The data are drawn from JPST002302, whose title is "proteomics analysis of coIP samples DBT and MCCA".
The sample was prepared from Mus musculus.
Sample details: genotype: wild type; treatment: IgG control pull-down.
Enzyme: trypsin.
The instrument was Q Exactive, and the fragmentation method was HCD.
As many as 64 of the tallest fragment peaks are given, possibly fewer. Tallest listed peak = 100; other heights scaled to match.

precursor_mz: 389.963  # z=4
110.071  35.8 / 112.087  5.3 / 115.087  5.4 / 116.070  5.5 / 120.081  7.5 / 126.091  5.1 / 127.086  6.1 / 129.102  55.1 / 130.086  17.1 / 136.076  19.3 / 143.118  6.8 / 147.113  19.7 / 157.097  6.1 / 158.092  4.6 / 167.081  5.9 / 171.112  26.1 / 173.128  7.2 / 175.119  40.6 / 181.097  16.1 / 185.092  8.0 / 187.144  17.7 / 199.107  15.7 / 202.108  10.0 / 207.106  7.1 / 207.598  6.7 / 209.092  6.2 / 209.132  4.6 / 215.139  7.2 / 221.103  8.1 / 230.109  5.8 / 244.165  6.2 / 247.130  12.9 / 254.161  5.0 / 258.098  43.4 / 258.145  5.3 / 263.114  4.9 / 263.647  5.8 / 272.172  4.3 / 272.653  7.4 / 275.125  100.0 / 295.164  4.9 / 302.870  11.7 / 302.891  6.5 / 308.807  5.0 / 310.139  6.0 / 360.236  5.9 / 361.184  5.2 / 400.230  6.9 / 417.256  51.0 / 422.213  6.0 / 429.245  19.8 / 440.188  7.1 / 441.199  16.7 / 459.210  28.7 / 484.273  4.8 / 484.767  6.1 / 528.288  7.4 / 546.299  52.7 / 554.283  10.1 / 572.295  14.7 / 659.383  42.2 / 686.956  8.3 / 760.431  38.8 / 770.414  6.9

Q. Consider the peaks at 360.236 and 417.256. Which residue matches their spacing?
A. The two peaks differ by 57.020; this matches glycine (G), residue mass 57.021.

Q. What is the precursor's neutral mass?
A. Evaluating 4 × (m/z − 1.00728) gives 1555.823 Da.

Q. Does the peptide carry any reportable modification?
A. No, none to report.

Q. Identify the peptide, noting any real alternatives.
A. HHPSIQPTLEGGKR
Match confidence: 99%
Runners-up: -

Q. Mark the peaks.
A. y1 (175.119), y3 (360.236), y4 (417.256), y4²⁺ (209.132), y5 (546.299), y6 (659.383), y7 (760.431), y8²⁺ (429.245), b2 (275.125), b4 (459.210), b4²⁺ (230.109), b5 (572.295), y1-NH3 (158.092), y4-NH3 (400.230), y5-H2O (528.288), y9-H2O²⁺ (484.273), b4-H2O (441.199), b4-H2O²⁺ (221.103), b5-H2O (554.283), a2 (247.130), internal PS-CO (157.097), internal PS-H2O (167.081), internal PT-CO (171.112), internal PT-H2O (181.097), internal PS (185.092), internal TL-CO (187.144), internal PT (199.107), internal TL (215.139), H immonium (110.071), R-NH3 immonium (112.087)

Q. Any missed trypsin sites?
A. 1, after K13.

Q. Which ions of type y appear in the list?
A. y1, y3, y4, y5, y6, y7 and y8.